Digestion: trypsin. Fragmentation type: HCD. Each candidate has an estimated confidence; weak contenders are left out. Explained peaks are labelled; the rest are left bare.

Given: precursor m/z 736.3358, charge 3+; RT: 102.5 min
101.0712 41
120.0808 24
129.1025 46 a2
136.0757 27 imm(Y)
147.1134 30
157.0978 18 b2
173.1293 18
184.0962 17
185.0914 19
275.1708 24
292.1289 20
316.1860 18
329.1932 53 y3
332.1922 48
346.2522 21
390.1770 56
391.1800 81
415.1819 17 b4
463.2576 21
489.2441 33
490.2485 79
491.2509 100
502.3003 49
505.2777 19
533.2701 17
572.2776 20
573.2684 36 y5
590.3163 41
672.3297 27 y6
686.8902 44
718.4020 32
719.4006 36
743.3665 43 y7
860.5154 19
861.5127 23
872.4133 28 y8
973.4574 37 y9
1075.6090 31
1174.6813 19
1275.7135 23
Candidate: GVEEVEGEYELTEAVEDGPR
Confidence in the match: probable, 90%
PTMs: none
Calculated mass: 2205.9914 Da
Precursor error: -2.6 ppm
Bond coverage: 8 of 19
Observed mass: 2205.986 Da
Order not fixed by the main ion series: G1-V2, V5-L11, E16-D17, G18-R20